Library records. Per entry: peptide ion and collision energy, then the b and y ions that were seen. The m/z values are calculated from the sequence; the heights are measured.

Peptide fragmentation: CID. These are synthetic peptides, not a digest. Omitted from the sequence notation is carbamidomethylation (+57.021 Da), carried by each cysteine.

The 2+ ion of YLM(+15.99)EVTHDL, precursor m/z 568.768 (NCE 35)
243.1214 1 y4++
247.1288 4 y2
277.1547 26 b2
357.1768 1 y6++
384.1878 16 y3
424.1901 12 b3
430.6945 34 y7++
445.7075 4 b7++
485.2354 37 y4
487.2366 14 y8++
503.2209 42 b8++
553.2327 12 b4
584.3038 15 y5
652.3011 14 b5
713.3464 41 y6
753.3488 5 b6
860.3818 100 y7
890.4077 6 b7
973.4659 4 y8
1005.4346 5 b8

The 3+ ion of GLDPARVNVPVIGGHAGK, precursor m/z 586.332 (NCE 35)
171.1128 1 b2
204.1343 1 y2
206.6188 1 y4++
235.1295 1 y5++
263.6403 1 y6++
275.1714 1 y3
286.1397 7 b3
305.6690 1 b6++
320.1823 7 y7++
355.2032 1 b7++
369.7165 1 y8++
383.1925 2 b4
412.2247 8 b8++
412.2303 8 y4
418.2429 100 y9++
454.2296 5 b5
461.7589 37 b9++
467.7771 4 y10++
469.2518 9 y5
510.2853 22 b10++
524.7985 2 y11++
526.2732 37 y6
559.8195 24 b11++
574.3328 4 y12++
610.3307 3 b6
616.3615 10 b12++
639.3573 41 y7
644.8723 4 b13++
652.3833 2 y13++
673.3830 1 b14++
687.9019 2 y14++
709.3992 3 b7
736.4282 68 y15++
738.4257 13 y8
741.9124 3 b15++
777.4310 6 b16++
793.9417 54 y16++
805.9417 2 b17++
823.4421 8 b8
835.4785 60 y9
850.4838 1 y17++
922.5105 50 b9
934.5469 1 y10
1019.5632 1 b10
1048.5898 1 y11
1118.6317 5 b11
1231.7157 1 b12
1288.7372 1 b13
1345.7587 1 b14

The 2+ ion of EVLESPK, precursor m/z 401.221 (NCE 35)
147.1128 1 y1
229.1183 3 b2
244.1656 7 y2
287.1658 24 y5++
331.1976 100 y3
336.7000 1 y6++
342.2024 1 b3
460.2402 29 y4
471.2449 1 b4
558.2770 1 b5
573.3243 19 y5
672.3926 1 y6

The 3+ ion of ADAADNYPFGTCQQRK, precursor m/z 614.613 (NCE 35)
187.0713 2 b2
258.1085 7 b3
280.1692 1 y4++
303.2139 1 y2
329.1456 5 b4
360.1845 1 y5++
410.7083 1 y6++
431.2725 1 y3
439.2191 1 y7++
444.1725 3 b5
512.7533 1 y8++
558.2155 3 b6
559.3311 1 y4
561.2797 31 y9++
642.8113 20 y10++
699.8328 30 y11++
719.3617 1 y5
721.2787 4 b7
757.3463 100 y12++
792.8648 49 y13++
818.3315 1 b8
820.4094 1 y6
828.3834 61 y14++
848.3626 1 b15++
877.4308 1 y7
885.8969 6 y15++
965.4000 1 b9
1022.4214 1 b10
1024.4993 1 y8

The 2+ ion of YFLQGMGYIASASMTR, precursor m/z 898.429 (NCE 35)
276.1666 1 y2
311.1390 14 b2
407.2071 7 y3
424.2231 4 b3
494.2391 30 y4
500.2500 3 y9++
528.7607 1 y10++
552.2817 12 b4
565.2762 24 y5
594.2810 3 y11++
609.3031 4 b5
622.7917 4 y12++
652.3083 48 y6
686.8210 17 y13++
723.3454 74 y7
740.3436 17 b6
743.3630 50 y14++
797.3651 15 b7
816.8973 7 y15++
836.4294 49 y8
960.4284 21 b8
999.4928 31 y9
1056.5143 100 y10
1073.5125 34 b9
1144.5496 29 b10
1187.5547 21 y11
1231.5817 8 b11
1244.5762 79 y12
1302.6188 16 b12
1372.6348 18 y13
1389.6508 4 b13
1485.7189 8 y14
1520.6913 4 b14
1621.7389 4 b15
1632.7872 1 y15

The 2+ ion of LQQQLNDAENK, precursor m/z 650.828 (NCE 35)
242.1499 34 b2
261.1557 17 y2
370.2085 15 b3
390.1983 10 y3
402.1983 1 y7++
461.2354 24 y4
466.2276 3 y8++
498.2671 13 b4
530.2569 27 y9++
576.2624 24 y5
594.2862 22 y10++
611.3511 28 b5
690.3053 61 y6
725.3940 12 b6
803.3893 44 y7
840.4210 15 b7
911.4581 9 b8
931.4479 41 y8
1040.5007 12 b9
1059.5065 100 y9
1154.5437 8 b10
1187.5651 1 y10

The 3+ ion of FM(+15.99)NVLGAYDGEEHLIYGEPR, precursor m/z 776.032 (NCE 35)
272.1717 32 y2
295.1111 43 b2
311.1532 2 y5++
401.2143 4 y3
409.1540 38 b3
424.2372 1 y7++
458.2358 20 y4
492.7667 8 y8++
508.2224 96 b4
557.2880 20 y9++
621.2991 100 y5
621.3065 100 b5
650.3200 70 y11++
678.3279 11 b6
707.8335 44 y12++
734.3832 48 y6
740.3141 22 b13++
749.3651 41 b7
789.3652 81 y13++
796.8561 7 b14++
824.8837 71 y14++
847.4672 19 y7
912.4284 28 b8
934.9298 5 b16++
963.4406 11 b17++
984.5261 15 y8
1027.4553 18 b9
1027.9618 18 b18++
1076.4883 5 b19++
1084.4768 2 b10
1090.0099 3 y19++
1113.5687 9 y9
1213.5194 3 b11
1242.6113 2 y10
1299.6328 14 y11
1342.5620 2 b12
1414.6598 3 y12
1479.6208 1 b13
1577.7230 1 y13
1648.7601 1 y14
1705.7816 1 y15
1705.7891 1 b15

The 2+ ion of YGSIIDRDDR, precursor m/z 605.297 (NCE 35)
175.1190 8 y1
221.0921 1 b2
290.1459 54 y2
308.1241 2 b3
338.6541 1 y5++
395.1961 1 y6++
403.2138 2 b7++
405.1729 2 y3
421.2082 1 b4
451.7382 1 y7++
495.2542 3 y8++
518.2407 2 b9++
523.7649 1 y9++
534.2922 1 b5
561.2739 7 y4
649.3192 4 b6
676.3009 1 y5
789.3849 1 y6
805.4203 1 b7
902.4690 2 y7
920.4472 100 b8
989.5010 1 y8
1035.4741 24 b9
1046.5225 1 y9

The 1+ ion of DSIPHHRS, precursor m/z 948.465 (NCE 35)
316.1503 1 b3
399.2099 1 y3
413.2031 6 b4
536.2688 61 y4
633.3216 1 y5
687.3209 2 b6
746.4056 3 y6
833.4377 13 y7
843.4220 100 b7